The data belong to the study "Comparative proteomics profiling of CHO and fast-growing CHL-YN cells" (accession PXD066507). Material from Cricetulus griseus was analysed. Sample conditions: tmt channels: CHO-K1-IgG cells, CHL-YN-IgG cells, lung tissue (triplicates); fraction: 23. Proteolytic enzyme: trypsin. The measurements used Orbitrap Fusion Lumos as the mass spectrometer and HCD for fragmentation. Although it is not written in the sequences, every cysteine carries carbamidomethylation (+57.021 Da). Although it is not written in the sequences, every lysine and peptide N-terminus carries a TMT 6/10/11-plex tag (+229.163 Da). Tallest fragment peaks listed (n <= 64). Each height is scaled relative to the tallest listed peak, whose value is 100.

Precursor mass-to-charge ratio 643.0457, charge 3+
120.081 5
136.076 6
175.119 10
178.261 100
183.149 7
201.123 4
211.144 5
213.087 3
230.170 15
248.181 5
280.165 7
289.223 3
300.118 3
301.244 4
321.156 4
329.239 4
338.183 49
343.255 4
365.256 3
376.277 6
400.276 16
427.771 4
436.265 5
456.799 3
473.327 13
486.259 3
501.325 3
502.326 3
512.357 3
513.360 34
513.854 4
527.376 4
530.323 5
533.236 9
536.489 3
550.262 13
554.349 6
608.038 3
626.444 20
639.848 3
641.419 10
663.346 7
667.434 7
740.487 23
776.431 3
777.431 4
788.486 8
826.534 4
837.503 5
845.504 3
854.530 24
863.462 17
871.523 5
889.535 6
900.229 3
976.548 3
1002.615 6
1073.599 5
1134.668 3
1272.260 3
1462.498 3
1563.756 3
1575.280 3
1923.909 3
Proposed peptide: VALLNNPLSIIPDYR (firm)
Modifications: only the fixed ones
Molecular formula: C86[13C]4H148N21[15N]O24
Calculated mass: 1926.1141 Da
Precursor mass error: +0.6 ppm
Explained intensity: 53%
Bond coverage: 13 of 14
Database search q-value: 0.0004
Protein: Nischarin (Nisch, A0A9J7EWY4)
Protein's organism: Cricetulus griseus
Annotation: 136.076 -> imm. Y; 175.119 -> y1; 183.149 -> int(PL-28); 201.123 -> int(LS); 211.144 -> int(PL); 213.087 -> int(PD); 230.170 -> intact tag; 301.244 -> a1; 321.156 -> y2-17; 329.239 -> b1; 338.183 -> y2; 400.276 -> b2; 513.360 -> b3; 533.236 -> y4-17; 550.262 -> y4; 626.444 -> b4; 663.346 -> y5; 740.487 -> b5; 776.431 -> y6; 826.534 -> a6; 837.503 -> b6-17; 854.530 -> b6; 863.462 -> y7; 976.548 -> y8; 1073.599 -> y9; 1134.668 -> b9-17